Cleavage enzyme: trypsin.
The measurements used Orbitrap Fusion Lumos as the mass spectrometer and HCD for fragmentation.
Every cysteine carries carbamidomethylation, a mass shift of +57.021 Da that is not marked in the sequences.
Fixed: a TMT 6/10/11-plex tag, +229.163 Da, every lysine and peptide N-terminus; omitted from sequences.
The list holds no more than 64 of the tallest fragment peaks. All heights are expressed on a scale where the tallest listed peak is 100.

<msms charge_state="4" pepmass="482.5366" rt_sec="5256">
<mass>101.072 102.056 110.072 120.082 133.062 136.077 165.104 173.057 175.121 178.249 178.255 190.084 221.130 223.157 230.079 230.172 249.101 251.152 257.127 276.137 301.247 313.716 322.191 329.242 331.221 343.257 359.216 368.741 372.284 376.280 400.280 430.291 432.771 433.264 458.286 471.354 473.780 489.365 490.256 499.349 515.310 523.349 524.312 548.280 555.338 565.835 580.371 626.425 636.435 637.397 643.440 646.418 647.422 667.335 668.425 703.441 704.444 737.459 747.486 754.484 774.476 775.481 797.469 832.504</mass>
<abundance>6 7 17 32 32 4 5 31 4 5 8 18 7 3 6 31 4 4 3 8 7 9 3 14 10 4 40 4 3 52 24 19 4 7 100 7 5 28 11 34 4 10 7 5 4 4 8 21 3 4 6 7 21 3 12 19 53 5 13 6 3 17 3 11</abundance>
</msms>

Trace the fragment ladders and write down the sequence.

Neutral mass 1926.117 Da (precursor m/z 482.5366, 4+).

With water plus a proton (19.018) as the starting point, the y ladder from the C-terminus reads:
y1 376.280: +357.262 = K(+229.16)
y2 489.365: +113.085 = L/I
y3 626.425: +137.060 = H
y4 754.484: +128.059 = Q
From the final y ion to the whole peptide (MH+): 1172.64 = an unassigned stretch

Series: b; read from: N-terminus; start: a proton (1.007):
b1 359.216: +358.209 = E with the terminal +229.16
b2 458.286: +99.070 = V
b3 555.338: +97.052 = P
b4 668.425: +113.087 = L/I
b5 797.469: +129.044 = E

Between the cleavages of b 797.469 and y 754.484, by the precursor mass: 376.18 = an unassigned stretch

Putting the steps together: EVPLE[376.18 Da]QHLK. This is not a full sequence. Any L could be I.

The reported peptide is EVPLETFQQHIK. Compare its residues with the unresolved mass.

376.18: TFQ, 376.175 by calculation
The whole peptide comes to 1926.098 Da, against 1926.117 measured.

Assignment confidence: confident
Peaks accounted for: 376.280 y1 +K; 489.365 y2 +I; 626.425 y3 +H; 313.716 y3^2; 754.484 y4 +Q; 515.310 y6^2 +FQ; 565.835 y7^2 +T; 359.216 b1 +E; 458.286 b2 +V; 555.338 b3 +P; 668.425 b4 +L; 797.469 b5 +E; 471.354 y2-H2O; 737.459 y4-NH3; 433.264 y5-NH3^2; 331.221 a1; 430.291 a2; 223.157 int HI-CO; 251.152 int HI; 257.127 int QQ; 276.137 int FQ; 101.072 imm Q; 102.056 imm E; 110.072 imm H; 120.082 imm F; 230.172 cleaved tag